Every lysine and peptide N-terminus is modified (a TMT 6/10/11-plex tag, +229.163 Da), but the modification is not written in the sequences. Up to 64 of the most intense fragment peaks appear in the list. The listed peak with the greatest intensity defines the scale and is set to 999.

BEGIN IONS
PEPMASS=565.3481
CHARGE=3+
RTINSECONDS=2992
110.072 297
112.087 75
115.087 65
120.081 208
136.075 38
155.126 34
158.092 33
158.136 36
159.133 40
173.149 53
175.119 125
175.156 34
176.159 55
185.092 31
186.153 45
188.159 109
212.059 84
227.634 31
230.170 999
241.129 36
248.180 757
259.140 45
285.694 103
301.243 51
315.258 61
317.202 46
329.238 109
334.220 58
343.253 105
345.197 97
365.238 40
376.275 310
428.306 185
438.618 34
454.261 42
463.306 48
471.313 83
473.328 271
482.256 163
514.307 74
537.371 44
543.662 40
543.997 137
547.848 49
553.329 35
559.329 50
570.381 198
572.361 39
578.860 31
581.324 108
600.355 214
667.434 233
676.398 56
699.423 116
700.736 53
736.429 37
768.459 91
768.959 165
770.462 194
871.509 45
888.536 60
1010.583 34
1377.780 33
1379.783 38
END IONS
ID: LQEVATRPPPK
How sure: 0.99
Chemical formula: C71[13C]8H134N18[15N]2O20; Bonds covered: 10 of 10; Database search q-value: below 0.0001; Protein: Proline rich 33 (PRR33, A0A3Q2HTQ2); Residues: 515-525
Peak labels:
m/z 376.275: y1
m/z 473.328: y2
m/z 570.381: y3
m/z 285.694: y3^2
m/z 667.434: y4
m/z 334.220: y4^2
m/z 547.848: y8^2
m/z 676.398: y10^2
m/z 343.253: b1
m/z 471.313: b2
m/z 600.355: b3
m/z 699.423: b4
m/z 770.462: b5
m/z 871.509: b6
m/z 514.307: b7^2
m/z 1010.583: b7-17
m/z 315.258: a1
m/z 572.361: a3
m/z 112.087: imm R-17
m/z 230.170: intact tag

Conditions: Material from Equus caballus was analysed. The sample: strain: Thoroughbred; material: gluteus medius muscle; mixed groups: 5 RER-susceptible and 5 control horses in one TMT11 multiplex. Cleavage enzyme: trypsin. Acquisition was done on Q Exactive HF.